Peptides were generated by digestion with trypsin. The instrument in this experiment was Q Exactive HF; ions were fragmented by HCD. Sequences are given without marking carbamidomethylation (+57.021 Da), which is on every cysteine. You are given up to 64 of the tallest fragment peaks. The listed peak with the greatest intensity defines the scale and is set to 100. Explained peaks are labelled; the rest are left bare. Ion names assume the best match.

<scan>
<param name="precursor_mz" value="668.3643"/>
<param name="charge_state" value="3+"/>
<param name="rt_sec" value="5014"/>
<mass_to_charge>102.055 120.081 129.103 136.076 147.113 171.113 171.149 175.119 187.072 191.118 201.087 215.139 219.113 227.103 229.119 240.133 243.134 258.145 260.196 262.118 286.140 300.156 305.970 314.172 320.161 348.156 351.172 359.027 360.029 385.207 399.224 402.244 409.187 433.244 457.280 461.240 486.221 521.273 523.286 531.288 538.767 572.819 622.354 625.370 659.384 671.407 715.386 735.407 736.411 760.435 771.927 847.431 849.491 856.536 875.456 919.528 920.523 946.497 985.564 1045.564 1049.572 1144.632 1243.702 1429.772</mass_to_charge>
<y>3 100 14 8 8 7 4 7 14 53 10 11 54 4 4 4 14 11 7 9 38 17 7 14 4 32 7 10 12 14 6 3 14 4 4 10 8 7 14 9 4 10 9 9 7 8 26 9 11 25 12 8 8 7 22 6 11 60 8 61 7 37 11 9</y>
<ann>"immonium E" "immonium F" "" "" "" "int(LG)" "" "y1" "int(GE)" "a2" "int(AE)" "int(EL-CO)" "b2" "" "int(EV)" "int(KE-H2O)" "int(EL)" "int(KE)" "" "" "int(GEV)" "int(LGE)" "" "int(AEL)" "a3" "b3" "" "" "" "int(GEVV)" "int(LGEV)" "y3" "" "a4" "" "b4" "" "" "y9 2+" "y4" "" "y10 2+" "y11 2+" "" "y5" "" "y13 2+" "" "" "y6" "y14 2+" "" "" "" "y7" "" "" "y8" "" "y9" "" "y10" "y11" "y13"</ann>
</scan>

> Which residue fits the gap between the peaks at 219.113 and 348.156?
The gap is 129.043, which matches glutamate (E), residue mass 129.043.

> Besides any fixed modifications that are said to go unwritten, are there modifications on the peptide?
None to report.

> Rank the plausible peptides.
FAELLGEVVVADTKENLR
Match confidence: 99%

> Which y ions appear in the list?
y1, y3, y4, y5, y6, y7, y8, y9, y10, y11, y13 and y14.

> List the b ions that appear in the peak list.
b2, b3 and b4.

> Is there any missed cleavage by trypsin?
Number missed: 1, directly after K14.

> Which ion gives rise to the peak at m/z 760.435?
Ion: y6. m/z: 760.435. Corresponds to the last 6 residues (TKENLR), charge 1+.